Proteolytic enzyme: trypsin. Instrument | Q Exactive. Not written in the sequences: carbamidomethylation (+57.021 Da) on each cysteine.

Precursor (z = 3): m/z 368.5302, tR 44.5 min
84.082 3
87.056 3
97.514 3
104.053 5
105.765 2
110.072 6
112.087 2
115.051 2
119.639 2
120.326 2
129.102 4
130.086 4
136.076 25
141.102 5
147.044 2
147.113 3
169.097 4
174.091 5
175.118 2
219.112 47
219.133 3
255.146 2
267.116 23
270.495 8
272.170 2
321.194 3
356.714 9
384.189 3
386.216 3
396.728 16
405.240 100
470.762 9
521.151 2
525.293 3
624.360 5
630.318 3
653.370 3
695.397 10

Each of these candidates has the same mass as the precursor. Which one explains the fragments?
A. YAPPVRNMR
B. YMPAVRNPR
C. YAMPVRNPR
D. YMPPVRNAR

B. Series b and y, matched ions: 2 for A, 7 for B, 5 for C and 4 for D.

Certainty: 99%
Marked peaks: 87.056: Imm-N, 104.053: Imm-M, 112.087: Imm-R-NH3, 136.076: Imm-Y, 141.102: PA-CO internal, 169.097: PA internal, 175.118: y1, 255.146: y2-NH3, 267.116: a2, 270.495: y7+++, 272.170: y2, 321.194: y5++, 356.714: y6++, 386.216: y3, 396.728: y7-NH3++, 405.240: y7++, 470.762: y8++, 525.293: y4-NH3, 624.360: y5-NH3, 695.397: y6-NH3